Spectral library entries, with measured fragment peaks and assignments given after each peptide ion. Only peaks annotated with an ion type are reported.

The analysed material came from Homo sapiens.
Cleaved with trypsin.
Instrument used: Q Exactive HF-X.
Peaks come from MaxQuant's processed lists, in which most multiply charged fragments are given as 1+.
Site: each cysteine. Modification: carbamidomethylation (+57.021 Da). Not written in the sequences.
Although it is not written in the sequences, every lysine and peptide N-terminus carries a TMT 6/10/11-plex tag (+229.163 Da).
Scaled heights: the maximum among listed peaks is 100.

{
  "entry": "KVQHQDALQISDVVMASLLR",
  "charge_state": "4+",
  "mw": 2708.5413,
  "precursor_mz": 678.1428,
  "peaks": [[101.07, 9, "imm Q"], [110.07, 19, "imm H"], [158.09, 3, "y_1-NH3"], [175.12, 20, "y_1"], [201.12, 4, "internal IS"], [230.17, 29, "cleaved tag"], [242.15, 3, "internal LQ"], [271.18, 6, "y_2-NH3"], [288.20, 7, "y_2"], [488.32, 8, "y_4"], [559.36, 16, "y_5"], [587.43, 3, "b_1"], [690.40, 32, "y_6"], [789.47, 20, "y_7"], [814.56, 10, "b_3"], [888.54, 6, "y_8"], [923.62, 4, "a_4"], [951.62, 15, "b_4"], [1003.56, 6, "y_9"], [1051.68, 3, "a_5"], [1079.68, 11, "b_5"], [1090.60, 11, "y_10"], [1194.70, 100, "b_6"], [1203.68, 3, "y_11"], [1237.74, 11, "a_7"], [1265.74, 87, "b_7"], [1478.89, 6, "a_9"], [1506.88, 52, "b_9"], [1619.97, 3, "b_10"], [1805.00, 6, "b_12-NH3"], [1822.03, 13, "b_12"]]
}
Confidence: confident